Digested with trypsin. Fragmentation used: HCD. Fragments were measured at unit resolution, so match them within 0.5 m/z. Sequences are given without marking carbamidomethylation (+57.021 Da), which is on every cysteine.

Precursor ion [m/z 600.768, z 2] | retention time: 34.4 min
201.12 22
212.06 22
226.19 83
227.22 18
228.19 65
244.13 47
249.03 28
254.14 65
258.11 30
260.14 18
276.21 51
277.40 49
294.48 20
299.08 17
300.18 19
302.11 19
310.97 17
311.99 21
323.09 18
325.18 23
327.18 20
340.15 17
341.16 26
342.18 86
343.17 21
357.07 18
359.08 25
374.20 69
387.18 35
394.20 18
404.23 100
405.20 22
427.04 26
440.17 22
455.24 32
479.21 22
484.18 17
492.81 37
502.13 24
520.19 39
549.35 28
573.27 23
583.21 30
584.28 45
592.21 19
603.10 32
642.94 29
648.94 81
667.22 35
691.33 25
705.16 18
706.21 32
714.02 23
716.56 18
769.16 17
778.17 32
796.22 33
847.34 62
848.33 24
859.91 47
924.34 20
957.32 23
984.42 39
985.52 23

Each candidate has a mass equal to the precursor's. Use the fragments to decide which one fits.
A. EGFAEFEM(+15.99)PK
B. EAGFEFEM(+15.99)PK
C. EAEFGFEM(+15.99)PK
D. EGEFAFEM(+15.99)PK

EAGFEFEM(+15.99)PK, candidate B.

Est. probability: 0.99
Ions assigned: 201.12 [b2] | 226.19 [y2-H2O] | 244.13 [y2] | 258.11 [b3] | 387.18 [b4-H2O] | 520.19 [y4] | 667.22 [y5] | 796.22 [y6] | 957.32 [b8]